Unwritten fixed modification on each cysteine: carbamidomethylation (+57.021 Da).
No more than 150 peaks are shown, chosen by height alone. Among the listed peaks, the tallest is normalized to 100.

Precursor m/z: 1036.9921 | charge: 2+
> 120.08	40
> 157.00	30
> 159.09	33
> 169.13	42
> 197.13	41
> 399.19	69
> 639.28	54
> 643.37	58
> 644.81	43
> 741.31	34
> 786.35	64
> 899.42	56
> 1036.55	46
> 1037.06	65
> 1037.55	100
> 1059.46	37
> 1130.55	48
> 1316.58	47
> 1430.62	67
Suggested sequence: GHESEVFICAWNPVSDLL
Conf.: 90%
Other possibilities: -
PTMs: only the fixed ones | Calculated monoisotopic mass: 2071.9673 Da | Error: +1.1 ppm | Cleavages seen: 6 of 17 | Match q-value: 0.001 | Precursor neutral mass: 2071.970 Da | Residues the ladder does not order: G1-V6, A10-W11, P13-L18
Fragment matches:
* 643.37 = y6
* 639.28 = b6
* 786.35 = b7
* 899.42 = b8
* 1059.46 = b9
* 1316.58 = b11
* 1430.62 = b12
* 169.13 = internal-PV-CO
* 197.13 = internal-PV
* 120.08 = Imm-F
* 159.09 = Imm-W

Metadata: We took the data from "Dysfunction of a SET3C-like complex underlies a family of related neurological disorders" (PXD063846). The material is from Mus musculus. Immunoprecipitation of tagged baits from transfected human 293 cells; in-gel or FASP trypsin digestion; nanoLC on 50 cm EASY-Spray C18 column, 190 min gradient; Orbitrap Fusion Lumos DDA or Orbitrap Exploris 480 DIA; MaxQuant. Sample details: strain: Flp-In T-REx 293; material: cells; genotype: TBLR1 knockout; treatment: bait: wild-type TBLR1-mCherry. The enzyme used for digestion was trypsin. The spectra were recorded with HCD fragmentation.